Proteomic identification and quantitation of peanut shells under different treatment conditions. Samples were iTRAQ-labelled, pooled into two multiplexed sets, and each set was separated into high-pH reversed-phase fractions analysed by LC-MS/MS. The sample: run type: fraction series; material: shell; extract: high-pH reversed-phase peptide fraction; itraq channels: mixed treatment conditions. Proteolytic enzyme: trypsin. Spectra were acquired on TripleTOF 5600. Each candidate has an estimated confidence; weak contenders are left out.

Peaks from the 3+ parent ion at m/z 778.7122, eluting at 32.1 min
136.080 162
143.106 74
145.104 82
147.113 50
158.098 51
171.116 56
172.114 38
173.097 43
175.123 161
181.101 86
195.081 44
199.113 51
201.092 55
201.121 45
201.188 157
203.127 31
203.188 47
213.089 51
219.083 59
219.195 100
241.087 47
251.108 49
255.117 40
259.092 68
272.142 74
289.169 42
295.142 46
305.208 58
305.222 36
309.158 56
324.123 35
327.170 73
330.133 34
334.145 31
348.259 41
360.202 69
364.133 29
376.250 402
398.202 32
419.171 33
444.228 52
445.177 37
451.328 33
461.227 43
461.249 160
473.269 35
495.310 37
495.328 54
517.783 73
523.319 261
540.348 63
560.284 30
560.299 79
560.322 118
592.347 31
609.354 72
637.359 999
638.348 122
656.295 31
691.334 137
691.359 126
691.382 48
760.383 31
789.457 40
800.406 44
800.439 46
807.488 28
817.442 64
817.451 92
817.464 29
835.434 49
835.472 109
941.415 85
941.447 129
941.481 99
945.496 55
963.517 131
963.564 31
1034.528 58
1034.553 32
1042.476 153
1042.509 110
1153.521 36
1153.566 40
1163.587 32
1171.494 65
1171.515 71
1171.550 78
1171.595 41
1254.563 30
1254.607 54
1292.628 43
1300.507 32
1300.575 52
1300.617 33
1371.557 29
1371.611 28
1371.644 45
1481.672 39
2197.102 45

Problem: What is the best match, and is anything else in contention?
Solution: (itraq8)-AFNPTQAEETYSMVTANR
Conf.: 99%

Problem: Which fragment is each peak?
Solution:
- 637.359: b3
- 376.250: b1
- 523.319: b2
- 461.249: y4
- 963.517: b6
- 941.447: y8
- 691.359: y6
- 560.322: y5
- 1042.509: y9
- 835.472: b5
- 817.451: b5-18
- 1171.550: y10
- 272.142: y5-17^2
- 327.170: internal-PTQ
- 360.202: y3
- 259.092: internal-EE
- 309.158: internal-PTQ-18
- 945.496: b6-18
- 495.328: a2
- 444.228: y4-17
- 1300.575: y11
- 1292.628: b9
- 348.259: a1
- 1481.672: y13-18
- 1153.521: y10-18
- 1034.553: b7
- 398.202: internal-PTQA
- 1163.587: b8
- 760.383: y7-18
- 1371.611: y12

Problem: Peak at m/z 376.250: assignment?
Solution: Identity of m/z 376.250: b1 - the first residue (A), charge 1+.